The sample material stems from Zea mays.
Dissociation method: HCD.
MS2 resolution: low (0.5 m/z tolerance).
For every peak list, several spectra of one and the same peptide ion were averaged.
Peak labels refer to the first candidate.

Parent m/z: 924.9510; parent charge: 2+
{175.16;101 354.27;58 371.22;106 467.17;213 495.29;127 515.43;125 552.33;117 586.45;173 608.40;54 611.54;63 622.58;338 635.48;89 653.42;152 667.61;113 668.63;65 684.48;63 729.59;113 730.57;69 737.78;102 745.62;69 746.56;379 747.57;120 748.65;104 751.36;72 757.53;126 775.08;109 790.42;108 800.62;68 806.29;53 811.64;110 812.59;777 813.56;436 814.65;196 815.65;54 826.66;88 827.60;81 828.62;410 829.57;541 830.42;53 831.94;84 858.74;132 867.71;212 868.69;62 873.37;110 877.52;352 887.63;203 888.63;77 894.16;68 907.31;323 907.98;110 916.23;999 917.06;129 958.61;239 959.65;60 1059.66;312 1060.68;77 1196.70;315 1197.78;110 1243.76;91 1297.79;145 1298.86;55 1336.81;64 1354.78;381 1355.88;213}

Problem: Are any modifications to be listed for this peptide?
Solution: None.

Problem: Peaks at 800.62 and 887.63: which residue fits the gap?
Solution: The step is 87.01; serine (S) has residue mass 87.03 and matches it.

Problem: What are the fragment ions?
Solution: {"175.16": "y1", "371.22": "y3", "515.43": "y5", "586.45": "y6", "800.62": "y8", "887.63": "y9", "958.61": "y10", "1059.66": "y11", "1196.70": "y12", "1297.79": "y13", "1354.78": "y14", "746.56": "y15^2", "775.08": "y16^2", "831.94": "y17^2", "867.71": "y18^2", "495.29": "b5", "552.33": "b6", "653.42": "b7", "790.42": "b8", "354.27": "y3-NH3", "1336.81": "y14-H2O", "858.74": "y18-H2O^2", "635.48": "b7-H2O", "873.37": "b9-H2O", "916.23": "prec-H2O^2", "888.63": "y9 13C", "959.65": "y10 13C", "1060.68": "y11 13C", "1197.78": "y12 13C", "1298.86": "y13 13C", "1355.88": "y14 13C"}

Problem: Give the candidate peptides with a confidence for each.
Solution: DANGHGTHTASTIAGSPVR
Confidence: 99%
Could also be: none